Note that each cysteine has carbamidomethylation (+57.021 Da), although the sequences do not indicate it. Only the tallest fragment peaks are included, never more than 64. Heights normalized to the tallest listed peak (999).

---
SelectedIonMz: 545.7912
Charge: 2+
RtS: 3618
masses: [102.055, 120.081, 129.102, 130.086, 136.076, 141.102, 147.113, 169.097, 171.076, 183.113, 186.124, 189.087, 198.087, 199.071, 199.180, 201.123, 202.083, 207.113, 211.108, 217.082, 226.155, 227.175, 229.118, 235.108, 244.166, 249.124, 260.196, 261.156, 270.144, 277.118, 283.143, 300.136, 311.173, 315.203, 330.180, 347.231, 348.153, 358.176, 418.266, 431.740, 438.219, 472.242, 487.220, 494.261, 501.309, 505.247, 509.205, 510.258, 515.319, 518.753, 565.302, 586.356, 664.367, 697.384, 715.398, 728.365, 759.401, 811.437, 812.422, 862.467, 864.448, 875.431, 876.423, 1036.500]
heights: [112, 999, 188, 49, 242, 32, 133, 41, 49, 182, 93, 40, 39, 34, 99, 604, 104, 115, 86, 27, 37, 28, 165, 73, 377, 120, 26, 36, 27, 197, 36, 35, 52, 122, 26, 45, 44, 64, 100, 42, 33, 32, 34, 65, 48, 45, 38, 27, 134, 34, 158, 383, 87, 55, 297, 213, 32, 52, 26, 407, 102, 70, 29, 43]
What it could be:
  EVFEASLAPK (0.99)
PTMs: none
Formula: C50H79N11O16
Precursor error: -2.5 ppm
Share of listed intensity explained: 64%
Bonds covered: 7 of 9
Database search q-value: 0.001
Protein match: Glutaminase (glsA, A0A412XUB3)
Position in protein: 228-237
Precursor neutral mass: 1089.568 Da
Residues the ladder does not order: E1-V2, S6-L7
Explained peaks: [(102.055, "a1"), (120.081, "imm(F)"), (129.102, "y1-H2O"), (130.086, "y1-NH3"), (141.102, "internal-AP-CO"), (147.113, "y1"), (169.097, "internal-AP"), (201.123, "a2"), (211.108, "b2-H2O"), (226.155, "y2-H2O"), (229.118, "b2"), (244.166, "y2"), (249.124, "internal-FE-CO"), (277.118, "internal-FE"), (315.203, "y3"), (348.153, "internal-FEA"), (358.176, "b3-H2O"), (431.740, "y8++"), (487.220, "b4-H2O"), (515.319, "y5"), (586.356, "y6"), (697.384, "y7-H2O"), (715.398, "y7"), (862.467, "y8")]
Further peaks fit a co-eluting peptide: ESFYM(ox)ASLK, 2+, precursor 546.26. Ions: b2 217.082, y2 260.196, y3 347.231, y4 418.266, y5 565.302, y6 728.365, y7 875.431

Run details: Digest: trypsin. Instrument: Orbitrap Exploris 480, HCD.